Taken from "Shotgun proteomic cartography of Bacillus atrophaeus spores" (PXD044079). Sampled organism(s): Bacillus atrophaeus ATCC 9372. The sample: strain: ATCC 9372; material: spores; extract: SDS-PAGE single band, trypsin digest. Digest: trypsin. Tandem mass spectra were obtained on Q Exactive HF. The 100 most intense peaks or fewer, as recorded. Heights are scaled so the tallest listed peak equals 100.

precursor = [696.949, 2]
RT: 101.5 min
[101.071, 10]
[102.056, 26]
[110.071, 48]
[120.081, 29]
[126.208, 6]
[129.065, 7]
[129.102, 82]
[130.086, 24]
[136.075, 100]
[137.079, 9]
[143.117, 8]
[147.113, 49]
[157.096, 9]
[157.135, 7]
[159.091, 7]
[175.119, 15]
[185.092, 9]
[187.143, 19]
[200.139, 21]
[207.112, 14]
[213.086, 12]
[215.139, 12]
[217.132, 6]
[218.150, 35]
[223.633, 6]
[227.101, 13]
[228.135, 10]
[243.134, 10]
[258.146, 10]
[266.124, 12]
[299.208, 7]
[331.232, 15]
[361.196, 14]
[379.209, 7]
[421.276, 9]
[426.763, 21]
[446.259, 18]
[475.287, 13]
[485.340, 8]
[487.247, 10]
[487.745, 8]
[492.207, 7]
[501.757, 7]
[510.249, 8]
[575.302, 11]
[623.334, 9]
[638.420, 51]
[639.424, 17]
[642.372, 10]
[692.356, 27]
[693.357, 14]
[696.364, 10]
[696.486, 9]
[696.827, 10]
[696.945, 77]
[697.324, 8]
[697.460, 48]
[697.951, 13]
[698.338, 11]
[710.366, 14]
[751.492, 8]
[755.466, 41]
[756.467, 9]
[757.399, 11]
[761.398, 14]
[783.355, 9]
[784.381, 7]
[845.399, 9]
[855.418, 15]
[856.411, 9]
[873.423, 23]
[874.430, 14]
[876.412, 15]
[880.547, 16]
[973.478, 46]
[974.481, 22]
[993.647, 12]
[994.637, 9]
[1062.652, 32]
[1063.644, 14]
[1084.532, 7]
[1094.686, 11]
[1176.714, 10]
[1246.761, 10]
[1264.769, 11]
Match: KGITLELPPIIAK
Confidence in the match: very strong, 99%
Not ruled out: none
Bond coverage: 11 of 12; Protein's organism: Bacillus atrophaeus; Neutral mass: 1391.883 Da
Annotation: 147.113 y1, 218.150 y2, 331.232 y3, 638.420 y6, 751.492 y7, 880.547 y8, 993.647 y9, 1094.686 y10, 1264.769 y12, 299.208 b3, 642.372 b6, 755.466 b7, 426.763 b8²⁺, 475.287 b9²⁺, 1062.652 b10, 1246.761 b12, 129.102 y1-H2O, 130.086 y1-NH3, 200.139 y2-H2O, 696.945 precursor²⁺, 102.056 Imm-E, 639.424 y6+i, 756.467 b7+i